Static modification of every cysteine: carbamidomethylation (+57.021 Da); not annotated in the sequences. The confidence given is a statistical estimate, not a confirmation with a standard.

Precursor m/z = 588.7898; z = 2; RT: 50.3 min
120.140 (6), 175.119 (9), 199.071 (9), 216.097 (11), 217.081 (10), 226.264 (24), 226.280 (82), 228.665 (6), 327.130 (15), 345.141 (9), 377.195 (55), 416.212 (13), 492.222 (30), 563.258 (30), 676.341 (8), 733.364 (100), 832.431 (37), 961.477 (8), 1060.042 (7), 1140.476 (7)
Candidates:
1. AGSEVGLAN(+0.98)AMR: 0.99
Molecular formula: C47H81N15O18S | Intensity explained: 70% | Bond coverage: 8 of 11 | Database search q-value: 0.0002 | Taxon: Chlamydomonas reinhardtii | Order taken from the database: A1-S3, A10-M11
Assigned peaks:
y1: 175.119
int. SE-H2O: 199.071
b3: 216.097
int. SE: 217.081
b4-H2O: 327.130
b4: 345.141
y3: 377.195
y4: 492.222
y5: 563.258
y6: 676.341
y7: 733.364
y8: 832.431
y9: 961.477

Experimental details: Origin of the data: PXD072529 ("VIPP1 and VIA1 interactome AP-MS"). The study covers Synechocystis sp. PCC 6803 and Chlamydomonas reinhardtii. Sample details: extract: co-immunoprecipitation eluate, in-gel trypsin digest. Digestion enzyme: trypsin. The fragments were produced by HCD.